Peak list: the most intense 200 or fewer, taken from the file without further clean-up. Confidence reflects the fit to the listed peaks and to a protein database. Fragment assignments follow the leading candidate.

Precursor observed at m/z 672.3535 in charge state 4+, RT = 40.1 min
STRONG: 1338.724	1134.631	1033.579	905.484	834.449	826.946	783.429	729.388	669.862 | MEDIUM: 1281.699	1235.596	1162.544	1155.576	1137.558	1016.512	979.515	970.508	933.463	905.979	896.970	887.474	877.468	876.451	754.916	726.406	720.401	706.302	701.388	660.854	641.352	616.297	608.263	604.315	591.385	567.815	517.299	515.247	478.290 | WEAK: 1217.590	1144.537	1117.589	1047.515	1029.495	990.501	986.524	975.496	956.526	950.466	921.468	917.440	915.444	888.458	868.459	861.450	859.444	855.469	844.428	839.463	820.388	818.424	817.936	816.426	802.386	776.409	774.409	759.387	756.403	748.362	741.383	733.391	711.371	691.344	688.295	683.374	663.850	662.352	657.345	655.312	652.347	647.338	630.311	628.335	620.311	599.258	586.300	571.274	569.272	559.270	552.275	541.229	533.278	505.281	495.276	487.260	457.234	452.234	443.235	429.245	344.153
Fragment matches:
* 720.401 = y6
* 834.449 = y7 +N
* 905.484 = y8 +A
* 1033.579 = y9 +K
* 517.299 = y9^2
* 1134.631 = y10 +T
* 567.815 = y10^2
* 1281.699 = y11 +F
* 641.352 = y11^2
* 1338.724 = y12 +G
* 669.862 = y12^2
* 726.406 = y13^2 +I
* 754.916 = y14^2 +G
* 783.429 = y15^2 +G
* 826.946 = y16^2 +S
* 877.468 = y17^2 +T
* 604.315 = y18^3 +G
* 979.515 = y19^2 +F
* 559.270 = b5
* 616.297 = b6 +G
* 729.388 = b7 +I
* 876.451 = b8 +F
* 933.463 = b9 +G
* 1235.596 = b13
* 887.474 = y8-H2O
* 888.458 = y8-NH3
* 1117.589 = y10-NH3
* 660.854 = y12-H2O^2
* 817.936 = y16-H2O^2
* 818.424 = y16-NH3^2
* 868.459 = y17-H2O^2
* 896.970 = y18-H2O^2
* 970.508 = y19-H2O^2
* 711.371 = b7-H2O
* 1016.512 = b10-H2O
* 552.275 = b11-H2O^2
* 1217.590 = b13-H2O
* 975.496 = b20-NH3^2
* 701.388 = a7
Peptide call: SKVEDGIFGTSGGIGFTKANELFVGR (near certain, 99%)
PTMs: none | Elemental formula: C120H188N32O38 | Precursor mass error: +3.2 ppm | Explained intensity: 68% | Cleavages seen: 16 of 25 | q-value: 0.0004

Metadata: The sample is from Arabidopsis thaliana. The sample: strain: Col-0; time: 2.5 weeks growth; medium: soil, 16 hour photoperiod. The sample was digested using trypsin. Measurements were performed with Q Exactive as the instrument.